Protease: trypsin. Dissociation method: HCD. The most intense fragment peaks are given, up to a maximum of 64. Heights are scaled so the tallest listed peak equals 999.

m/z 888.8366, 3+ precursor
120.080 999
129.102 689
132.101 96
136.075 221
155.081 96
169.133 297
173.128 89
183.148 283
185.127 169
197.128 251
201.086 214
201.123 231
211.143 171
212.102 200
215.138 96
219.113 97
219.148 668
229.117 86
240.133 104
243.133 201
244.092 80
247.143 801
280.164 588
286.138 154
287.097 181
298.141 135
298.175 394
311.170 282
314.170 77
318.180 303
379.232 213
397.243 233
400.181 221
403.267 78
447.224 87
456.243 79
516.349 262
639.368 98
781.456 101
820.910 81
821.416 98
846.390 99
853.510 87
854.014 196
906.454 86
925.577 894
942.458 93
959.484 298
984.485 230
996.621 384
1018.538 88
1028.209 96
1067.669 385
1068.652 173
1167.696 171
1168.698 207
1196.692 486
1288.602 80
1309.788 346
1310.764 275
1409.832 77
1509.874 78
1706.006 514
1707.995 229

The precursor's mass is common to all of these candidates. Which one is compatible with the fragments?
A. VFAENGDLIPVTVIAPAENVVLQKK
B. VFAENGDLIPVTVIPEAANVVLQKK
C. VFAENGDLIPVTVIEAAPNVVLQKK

VFAENGDLIPVTVIEAAPNVVLQKK (C). b and y ion matches: 12 for A, 12 for B and 15 for C.

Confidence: high
Ions assigned:
403.267 → y3+
516.349 → y4+
925.577 → y8+
996.621 → y9+
1067.669 → y10+
1196.692 → y11+
1309.788 → y12+
1509.874 → y14+
1706.006 → y16+
853.510 → y16++
247.143 → b2+
318.180 → b3+
447.224 → b4+
846.390 → b8+
959.484 → b9+
129.102 → y1-H2O+
942.458 → b9-NH3+
219.148 → a2+
169.133 → PV-CO internal
173.128 → VT-CO internal
183.148 → IP-CO internal
197.128 → PV internal
201.086 → AE internal
201.123 → VT internal
211.143 → IP internal
212.102 → PN internal
215.138 → IE-CO internal
219.113 → FA internal
229.117 → DL internal
240.133 → AAP internal
243.133 → IE internal
244.092 → EN internal
280.164 → PVT-H2O internal
286.138 → GDL internal
287.097 → NGD internal
298.175 → PVT internal
311.170 → PNV internal
314.170 → IEA internal
397.243 → PVTV internal
400.181 → NGDL internal
639.368 → PVTVIE internal
120.080 → Imm-F